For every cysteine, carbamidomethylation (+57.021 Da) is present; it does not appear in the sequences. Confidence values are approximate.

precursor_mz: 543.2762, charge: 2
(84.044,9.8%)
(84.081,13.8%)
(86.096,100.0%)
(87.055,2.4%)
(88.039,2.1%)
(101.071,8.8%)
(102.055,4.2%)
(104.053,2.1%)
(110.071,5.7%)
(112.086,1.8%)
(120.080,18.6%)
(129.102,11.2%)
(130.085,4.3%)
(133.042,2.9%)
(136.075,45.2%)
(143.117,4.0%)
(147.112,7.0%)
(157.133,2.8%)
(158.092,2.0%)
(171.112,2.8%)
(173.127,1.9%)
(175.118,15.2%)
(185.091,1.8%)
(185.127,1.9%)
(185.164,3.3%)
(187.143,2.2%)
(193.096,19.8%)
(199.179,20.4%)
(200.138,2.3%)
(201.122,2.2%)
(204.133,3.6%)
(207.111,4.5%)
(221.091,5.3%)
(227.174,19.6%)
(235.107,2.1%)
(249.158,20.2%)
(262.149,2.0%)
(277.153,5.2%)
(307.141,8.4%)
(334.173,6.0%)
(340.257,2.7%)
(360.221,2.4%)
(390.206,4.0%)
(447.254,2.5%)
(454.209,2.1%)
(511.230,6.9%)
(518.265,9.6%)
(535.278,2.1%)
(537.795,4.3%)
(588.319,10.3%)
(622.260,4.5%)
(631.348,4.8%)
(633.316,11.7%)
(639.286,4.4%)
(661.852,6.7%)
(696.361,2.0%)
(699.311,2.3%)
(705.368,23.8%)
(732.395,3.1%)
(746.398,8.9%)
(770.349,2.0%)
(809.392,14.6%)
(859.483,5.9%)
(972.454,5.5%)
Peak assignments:
147.11	y1
307.14	y2
454.21	y3
511.23	y4
639.29	y5
809.39	y7
972.45	y8
277.15	b2
334.17	b3
447.25	b4
129.10	y1-H2O
130.09	y1-NH3
622.26	y5-NH3
249.16	a2
143.12	internal GI-CO
171.11	internal GI
193.10	internal YG-CO
221.09	internal YG
84.04	imm Q-NH3
84.08	imm K-NH3
86.10	imm L/I
101.07	imm Q
120.08	imm F
133.04	imm C(cam)
136.08	imm Y
Best hit: IYGIQGFCK
Match confidence: 99%
Calculated mass: 1084.5376 Da | Precursor error: +0.3 ppm | Share of listed intensity explained: 61% | Backbone bonds with an ion: 8 of 8 | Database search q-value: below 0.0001 | Protein: GrpE protein homolog (GRPEL1, A0A671XTE9) | Location: 98-106 | Organism: Sparus aurata
Probable co-eluting peptide: KYEMFAQTLQQSR/3 at m/z 543.94, with y1 175.12, y2 262.15, y3 390.21, y4 518.27, y5 631.35, b5 699.31, y6 732.40, b6 770.35

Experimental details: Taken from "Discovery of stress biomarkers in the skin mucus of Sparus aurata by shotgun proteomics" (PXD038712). The sample was prepared from Sparus aurata. The sample: material: skin mucus; treatment: repeated net-handling. The digestion used trypsin. For these measurements the instrument was Q Exactive.